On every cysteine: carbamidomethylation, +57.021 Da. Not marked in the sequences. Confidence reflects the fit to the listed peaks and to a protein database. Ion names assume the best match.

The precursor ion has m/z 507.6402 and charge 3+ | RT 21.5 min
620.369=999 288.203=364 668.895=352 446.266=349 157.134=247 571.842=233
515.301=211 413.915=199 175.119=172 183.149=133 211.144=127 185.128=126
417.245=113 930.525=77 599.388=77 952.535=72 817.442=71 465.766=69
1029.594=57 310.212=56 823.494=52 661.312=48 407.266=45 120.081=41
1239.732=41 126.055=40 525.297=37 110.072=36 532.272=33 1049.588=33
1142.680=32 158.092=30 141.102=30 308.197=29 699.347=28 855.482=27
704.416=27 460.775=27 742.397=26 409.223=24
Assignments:
175.119  y1 +R
288.203  y2 +I
417.245  y3 +E
532.272  y4 +D
661.312  y5 +E
817.442  y6 +K[Dimethyl]
409.223  y6++
930.525  y7 +I
465.766  y7++
1029.594  y8 +V
515.301  y8++
1142.680  y9 +L
571.842  y9++
1239.732  y10 +P
620.369  y10++
413.915  y10+++
668.895  y11++ +P
446.266  y11+++
704.416  y12++ +A
185.128  b2 +LA
158.092  y1-NH3
157.134  a2
183.149  internal-PL-CO
211.144  internal-PL
308.197  internal-PPL
310.212  internal-PLV
407.266  internal-PPLV
Top candidate: LAPPLVIK[Dimethyl]EDEIR (0.90)
Modifications: dimethylation on K8
Formula: C70H121N17O20
Calculated mass: 1519.8974 Da
Error: +0.9 ppm
Bond coverage: 12 of 12
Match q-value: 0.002
Organism: Mus musculus
Observed mass: 1519.899 Da
Stretches of unproven order: none

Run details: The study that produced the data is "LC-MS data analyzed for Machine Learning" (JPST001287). The origin of the sample is Mus musculus. Method study using machine learning to classify true peptide chromatographic peaks versus noise in LC-MS/MS data. Tryptic digests of a single mouse liver were analysed unlabelled for algorithm training and evaluation, and as a 1:1 mixture of light and heavy dimethyl-labelled peptides for a quantitative test. Experimental condition: strain: C57BL/6; material: liver; health: healthy adult male; extract: tryptic and Lys-C peptides; mix: light and heavy dimethyl-labelled liver digest 1:1. Enzyme: trypsin. What were the spectra measured on? Q Exactive.